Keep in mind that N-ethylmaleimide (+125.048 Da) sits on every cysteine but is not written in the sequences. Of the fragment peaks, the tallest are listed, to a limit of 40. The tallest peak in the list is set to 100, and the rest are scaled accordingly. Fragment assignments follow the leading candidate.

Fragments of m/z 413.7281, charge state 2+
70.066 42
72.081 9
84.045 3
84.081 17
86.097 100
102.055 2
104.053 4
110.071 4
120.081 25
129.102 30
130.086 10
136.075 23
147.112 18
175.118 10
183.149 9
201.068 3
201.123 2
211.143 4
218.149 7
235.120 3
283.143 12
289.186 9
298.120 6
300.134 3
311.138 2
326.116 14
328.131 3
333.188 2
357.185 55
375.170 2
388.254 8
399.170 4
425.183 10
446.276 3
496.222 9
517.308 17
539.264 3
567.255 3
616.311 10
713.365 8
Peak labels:
| m/z | ion |
|---|---|
| 147.11 | y1 |
| 218.15 | y2 |
| 289.19 | y3 |
| 388.25 | y4 |
| 616.31 | y5 |
| 713.37 | y6 |
| 357.19 | y6^2+ |
| 211.14 | b2 |
| 129.10 | y1-18 |
| 130.09 | y1-17 |
| 201.12 | y2-17 |
| 183.15 | a2 |
| 298.12 | int(PC-28) |
| 300.13 | int(CV-28) |
| 326.12 | int(PC) |
| 328.13 | int(CV) |
| 399.17 | int(CVA) |
| 425.18 | int(PCV) |
| 496.22 | int(PCVA) |
| 567.26 | int(PCVAA) |
| 70.07 | imm. P |
| 72.08 | imm. V |
| 84.08 | imm. K-17 |
| 86.10 | imm. L/I |
Best match: LPCVAAK (confidence 0.99)
Formula: C37H63N9O10S; Calculated mass: 825.4419 Da; Error: -0.3 ppm; Bond coverage: 6 of 6; Order taken from the database: none

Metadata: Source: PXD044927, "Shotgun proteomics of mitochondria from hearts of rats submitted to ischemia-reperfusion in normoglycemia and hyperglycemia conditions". The sample derives from Rattus norvegicus. Study of how hyperglycemia affects heart sensitivity to ischemia-reperfusion. Isolated rat hearts were perfused ex vivo with normoglycemic or hyperglycemic Krebs-Henseleit buffer and submitted to ischemia-reperfusion, and cardiac mitochondria were analysed by label-free shotgun proteomics. Experimental condition: material: cardiac mitochondria; treatment: ex vivo ischemia-reperfusion; medium: hyperglycemic Krebs-Henseleit buffer. Digestion was done with trypsin. Instrument of acquisition: Q Exactive HF.